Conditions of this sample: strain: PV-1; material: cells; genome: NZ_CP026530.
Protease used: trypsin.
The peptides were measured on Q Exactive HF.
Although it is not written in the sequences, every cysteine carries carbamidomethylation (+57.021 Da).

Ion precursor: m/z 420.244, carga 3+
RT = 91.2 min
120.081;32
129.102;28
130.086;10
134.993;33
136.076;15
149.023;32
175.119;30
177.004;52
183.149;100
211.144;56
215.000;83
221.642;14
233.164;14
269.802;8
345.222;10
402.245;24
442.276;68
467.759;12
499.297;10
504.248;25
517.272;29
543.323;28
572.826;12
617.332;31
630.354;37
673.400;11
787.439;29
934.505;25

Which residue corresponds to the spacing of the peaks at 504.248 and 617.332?
It works out to 113.084, which fits leucine or isoleucine (L/I) (residue mass 113.084).

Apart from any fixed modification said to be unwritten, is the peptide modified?
Yes. On the peptide: oxidation on M1.

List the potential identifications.
* M[Oxidation]KLDIVTPLGR (prob. 99%)

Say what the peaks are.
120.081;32 n/a
129.102;28 n/a
130.086;10 n/a
134.993;33 n/a
136.076;15 n/a
149.023;32 n/a
175.119;30 y1
177.004;52 n/a
183.149;100 n/a
211.144;56 n/a
215.000;83 n/a
221.642;14 y4²⁺
233.164;14 n/a
269.802;8 n/a
345.222;10 y3
402.245;24 n/a
442.276;68 y4
467.759;12 n/a
499.297;10 n/a
504.248;25 b4
517.272;29 n/a
543.323;28 y5
572.826;12 n/a
617.332;31 b5
630.354;37 n/a
673.400;11 n/a
787.439;29 n/a
934.505;25 n/a

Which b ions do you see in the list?
b4 and b5.

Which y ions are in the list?
y1, y3, y4 and y5.